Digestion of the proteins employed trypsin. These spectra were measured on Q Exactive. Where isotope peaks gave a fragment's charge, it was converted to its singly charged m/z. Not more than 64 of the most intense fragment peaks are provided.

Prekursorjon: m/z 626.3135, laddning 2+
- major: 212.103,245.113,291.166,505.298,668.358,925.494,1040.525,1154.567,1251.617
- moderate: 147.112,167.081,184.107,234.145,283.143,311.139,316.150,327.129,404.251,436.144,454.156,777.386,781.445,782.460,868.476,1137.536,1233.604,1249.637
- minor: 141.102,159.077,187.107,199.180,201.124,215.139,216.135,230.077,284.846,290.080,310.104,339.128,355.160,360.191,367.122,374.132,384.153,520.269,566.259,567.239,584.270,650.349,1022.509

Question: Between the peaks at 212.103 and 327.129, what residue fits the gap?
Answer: Subtraction gives 115.026, which matches the residue mass of aspartate (D) (115.027).

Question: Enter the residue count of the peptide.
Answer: 12 residues long.

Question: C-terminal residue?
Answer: The residue is lysine (K).

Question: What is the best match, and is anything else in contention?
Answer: PNDGSLYTLGSK, probability 99%

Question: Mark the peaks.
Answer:
1154.567  y11
1040.525  y10
1251.617  precursor
925.494  y9
668.358  y6
291.166  y3
505.298  y5
212.103  b2
868.476  y8
404.251  y4
327.129  b3
781.445  y7
1137.536  y11-NH3
184.107  a2
454.156  b5-NH3
147.112  y1
234.145  y2
215.139  int TL
1022.509  y10-H2O
230.077  int ND
384.153  b4
367.122  b4-NH3
310.104  b3-NH3
567.239  b6-NH3
650.349  y6-H2O
216.135  y2-H2O
584.270  b6
566.259  b6-H2O
374.132  int NDGS
201.124  int SL

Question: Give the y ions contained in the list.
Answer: y1, y2, y3, y4, y5, y6, y7, y8, y9, y10 and y11.

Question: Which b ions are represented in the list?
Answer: b2, b3, b4 and b6.